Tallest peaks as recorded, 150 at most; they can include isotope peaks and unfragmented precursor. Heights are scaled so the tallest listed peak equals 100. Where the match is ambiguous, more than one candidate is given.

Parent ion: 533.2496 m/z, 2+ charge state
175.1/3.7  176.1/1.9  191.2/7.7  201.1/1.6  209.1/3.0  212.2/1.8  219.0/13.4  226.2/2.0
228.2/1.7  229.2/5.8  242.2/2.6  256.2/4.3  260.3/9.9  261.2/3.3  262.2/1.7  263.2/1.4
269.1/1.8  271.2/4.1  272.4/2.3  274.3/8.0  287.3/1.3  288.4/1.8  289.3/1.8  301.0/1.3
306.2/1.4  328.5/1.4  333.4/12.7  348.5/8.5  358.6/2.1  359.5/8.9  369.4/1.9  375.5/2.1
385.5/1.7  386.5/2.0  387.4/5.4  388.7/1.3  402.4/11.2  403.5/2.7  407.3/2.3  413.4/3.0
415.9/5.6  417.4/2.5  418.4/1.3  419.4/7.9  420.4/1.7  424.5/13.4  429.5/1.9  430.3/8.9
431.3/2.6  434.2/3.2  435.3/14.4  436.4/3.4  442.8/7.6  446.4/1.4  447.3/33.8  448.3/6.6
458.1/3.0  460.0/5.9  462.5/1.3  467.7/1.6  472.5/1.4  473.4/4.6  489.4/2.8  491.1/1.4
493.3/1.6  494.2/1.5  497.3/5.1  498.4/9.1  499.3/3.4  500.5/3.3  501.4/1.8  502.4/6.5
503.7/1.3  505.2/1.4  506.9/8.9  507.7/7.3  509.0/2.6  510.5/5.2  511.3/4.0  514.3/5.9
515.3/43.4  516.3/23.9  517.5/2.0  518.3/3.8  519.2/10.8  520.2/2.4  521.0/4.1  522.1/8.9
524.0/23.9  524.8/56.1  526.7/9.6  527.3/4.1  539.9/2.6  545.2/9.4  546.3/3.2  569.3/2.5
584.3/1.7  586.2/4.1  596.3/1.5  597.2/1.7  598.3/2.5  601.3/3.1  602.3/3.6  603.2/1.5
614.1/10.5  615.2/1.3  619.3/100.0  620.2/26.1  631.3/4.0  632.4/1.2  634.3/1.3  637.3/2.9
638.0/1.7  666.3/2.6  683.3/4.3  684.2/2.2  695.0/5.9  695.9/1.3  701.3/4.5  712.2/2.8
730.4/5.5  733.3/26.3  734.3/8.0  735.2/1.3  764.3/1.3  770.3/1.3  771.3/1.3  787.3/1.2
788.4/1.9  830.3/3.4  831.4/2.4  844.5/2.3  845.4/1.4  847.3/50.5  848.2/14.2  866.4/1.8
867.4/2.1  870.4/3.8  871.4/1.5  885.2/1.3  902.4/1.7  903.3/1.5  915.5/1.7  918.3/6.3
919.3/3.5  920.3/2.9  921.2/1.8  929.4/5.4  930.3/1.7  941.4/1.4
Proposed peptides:
  FANNPSSSNK (firm, 99%)
PTMs: none | Elemental formula: C44H68N14O17 | Monoisotopic mass: 1064.4887 Da | Backbone bonds with an ion: 6 of 9 | Protein: RRM domain-containing protein (BEMITA_LOCUS160, A0AAI8Y5W8) | Species: Bemisia tabaci | Order not fixed by the main ion series: S7-K10
Fragment assignments:
y6+	619.3
y8+	847.3
b4+	447.3
y7+	733.3
y6+ isotope	620.2
p-H2O++	524.0
y4+	435.3
y8+ isotope	848.2
y8++	424.5
b2+	219.0
y5+	522.1
b4-NH3+	430.3
y7+ isotope	734.3
a2+	191.2
b4+ isotope	448.3
y9+	918.3
b7-NH3+	701.3
b6+	631.3
y6-NH3+	602.3
y4+ isotope	436.4
y6-H2O+	601.3
b4-NH3+ isotope	431.3
y6-NH3+ isotope	603.2
b6+ isotope	632.4

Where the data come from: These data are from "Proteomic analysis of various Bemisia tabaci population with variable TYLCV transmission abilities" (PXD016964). Biological source: Bemisia tabaci. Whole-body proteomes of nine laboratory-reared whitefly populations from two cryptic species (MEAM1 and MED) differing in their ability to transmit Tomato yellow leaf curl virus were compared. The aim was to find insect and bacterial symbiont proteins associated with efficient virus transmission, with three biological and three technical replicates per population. Recorded for this sample: material: whole adult insects; medium: cotton seedlings. Cleavage enzyme: trypsin. Instrument: LTQ Orbitrap Velos. Fragment m/z values are accurate only to about 0.5.